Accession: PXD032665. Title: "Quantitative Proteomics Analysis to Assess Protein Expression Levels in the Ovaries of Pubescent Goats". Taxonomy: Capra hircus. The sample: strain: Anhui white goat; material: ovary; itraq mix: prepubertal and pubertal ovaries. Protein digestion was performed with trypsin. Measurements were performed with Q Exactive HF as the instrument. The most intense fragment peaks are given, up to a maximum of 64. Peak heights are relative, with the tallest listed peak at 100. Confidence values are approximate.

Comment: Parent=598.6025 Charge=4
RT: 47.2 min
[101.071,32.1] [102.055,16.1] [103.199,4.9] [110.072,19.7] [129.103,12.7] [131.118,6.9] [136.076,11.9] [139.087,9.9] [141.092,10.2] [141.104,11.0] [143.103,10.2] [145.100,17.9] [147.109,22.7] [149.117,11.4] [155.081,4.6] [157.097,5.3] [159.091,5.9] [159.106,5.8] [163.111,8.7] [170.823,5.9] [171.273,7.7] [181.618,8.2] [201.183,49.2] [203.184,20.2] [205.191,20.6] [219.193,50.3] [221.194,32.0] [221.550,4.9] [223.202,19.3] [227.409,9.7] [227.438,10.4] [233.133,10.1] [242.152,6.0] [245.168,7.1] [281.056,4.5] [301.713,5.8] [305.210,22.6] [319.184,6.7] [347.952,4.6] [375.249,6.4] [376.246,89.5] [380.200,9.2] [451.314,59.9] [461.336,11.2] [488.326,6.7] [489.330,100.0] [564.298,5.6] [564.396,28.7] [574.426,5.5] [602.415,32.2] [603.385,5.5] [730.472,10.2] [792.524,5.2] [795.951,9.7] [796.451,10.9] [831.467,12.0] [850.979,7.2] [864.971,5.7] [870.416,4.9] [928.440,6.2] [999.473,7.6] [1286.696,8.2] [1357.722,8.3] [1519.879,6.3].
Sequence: [iTRAQ8plex]-ALLQAGSSRPWQEVLK[iTRAQ8plex] [confident]
PTMs: an iTRAQ 8-plex tag on the N-terminus and an iTRAQ 8-plex tag on K16; Mass error: -3.6 ppm; Explained intensity: 46%; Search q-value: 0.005; Neutral mass: 2390.381 Da; Order not shown by the fragments: G6-Q12
Fragment ions: y1 (451.314) | y2 (564.396) | y4 (792.524) | y11^2 (795.951) | y12^2 (831.467) | b1 (376.246) | b2 (489.330) | b3 (602.415) | b4 (730.472) | b13^2 (864.971) | a2 (461.336) | a3 (574.426) | immonium Q (101.071) | immonium E (102.055) | immonium W (159.091) | cleaved tag (305.210) | y11^2+i (796.451)